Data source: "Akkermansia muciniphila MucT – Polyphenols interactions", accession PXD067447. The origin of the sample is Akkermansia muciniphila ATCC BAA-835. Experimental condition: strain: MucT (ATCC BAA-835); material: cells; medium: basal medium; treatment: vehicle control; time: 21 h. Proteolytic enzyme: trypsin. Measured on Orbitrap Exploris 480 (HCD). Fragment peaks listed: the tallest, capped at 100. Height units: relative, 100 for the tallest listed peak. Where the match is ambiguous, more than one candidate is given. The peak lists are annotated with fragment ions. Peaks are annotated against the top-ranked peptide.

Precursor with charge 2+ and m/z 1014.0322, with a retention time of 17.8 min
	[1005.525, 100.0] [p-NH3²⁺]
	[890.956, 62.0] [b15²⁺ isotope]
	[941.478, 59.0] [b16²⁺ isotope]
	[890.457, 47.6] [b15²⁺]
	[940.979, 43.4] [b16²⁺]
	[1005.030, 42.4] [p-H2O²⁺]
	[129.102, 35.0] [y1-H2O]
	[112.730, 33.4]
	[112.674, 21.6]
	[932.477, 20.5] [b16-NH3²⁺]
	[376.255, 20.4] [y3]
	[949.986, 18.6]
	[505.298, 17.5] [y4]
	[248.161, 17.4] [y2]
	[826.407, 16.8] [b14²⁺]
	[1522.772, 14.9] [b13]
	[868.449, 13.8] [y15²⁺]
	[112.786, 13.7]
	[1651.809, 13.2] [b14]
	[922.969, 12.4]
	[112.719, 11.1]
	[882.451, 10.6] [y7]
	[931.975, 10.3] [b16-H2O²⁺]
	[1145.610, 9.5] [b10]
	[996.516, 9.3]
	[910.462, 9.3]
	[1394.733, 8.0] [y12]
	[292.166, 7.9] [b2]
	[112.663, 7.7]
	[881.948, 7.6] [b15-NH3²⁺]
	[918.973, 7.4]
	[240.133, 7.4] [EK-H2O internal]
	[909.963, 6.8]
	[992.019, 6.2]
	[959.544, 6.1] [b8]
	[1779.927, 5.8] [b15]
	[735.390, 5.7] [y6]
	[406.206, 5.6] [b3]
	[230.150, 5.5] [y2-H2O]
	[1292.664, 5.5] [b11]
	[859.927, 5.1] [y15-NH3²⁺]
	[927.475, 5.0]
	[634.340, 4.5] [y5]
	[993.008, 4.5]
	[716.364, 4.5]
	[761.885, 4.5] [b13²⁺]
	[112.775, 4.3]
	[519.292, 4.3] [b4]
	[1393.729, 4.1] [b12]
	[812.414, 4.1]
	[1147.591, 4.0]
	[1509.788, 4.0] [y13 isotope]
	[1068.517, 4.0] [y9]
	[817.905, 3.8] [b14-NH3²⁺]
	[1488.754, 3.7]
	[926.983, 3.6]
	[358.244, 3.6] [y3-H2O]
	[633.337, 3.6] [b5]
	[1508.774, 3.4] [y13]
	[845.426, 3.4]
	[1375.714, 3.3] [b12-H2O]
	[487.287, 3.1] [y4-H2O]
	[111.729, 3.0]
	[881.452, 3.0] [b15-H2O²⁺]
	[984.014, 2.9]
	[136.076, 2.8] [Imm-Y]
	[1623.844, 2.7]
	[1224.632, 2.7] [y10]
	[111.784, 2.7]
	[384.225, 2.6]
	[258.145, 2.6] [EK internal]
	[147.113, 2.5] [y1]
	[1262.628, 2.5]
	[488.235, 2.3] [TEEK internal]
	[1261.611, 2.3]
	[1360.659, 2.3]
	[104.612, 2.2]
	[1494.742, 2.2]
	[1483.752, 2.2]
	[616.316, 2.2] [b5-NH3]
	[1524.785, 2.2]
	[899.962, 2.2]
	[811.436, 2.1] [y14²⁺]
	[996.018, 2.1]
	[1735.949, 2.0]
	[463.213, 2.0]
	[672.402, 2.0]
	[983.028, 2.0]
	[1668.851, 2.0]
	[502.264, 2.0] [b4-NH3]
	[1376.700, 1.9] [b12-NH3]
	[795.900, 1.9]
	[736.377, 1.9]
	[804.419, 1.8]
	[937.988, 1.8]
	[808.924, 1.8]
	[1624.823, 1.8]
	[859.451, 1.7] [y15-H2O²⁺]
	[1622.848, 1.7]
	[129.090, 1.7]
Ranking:
  YKNLNGLRGEFTEEKTK (confidence 75%)
  KYNLNGLRGEFTEEKTK (confidence 20%)
Two adjacent residues could be the other way round.
Measured neutral mass: 2026.050 Da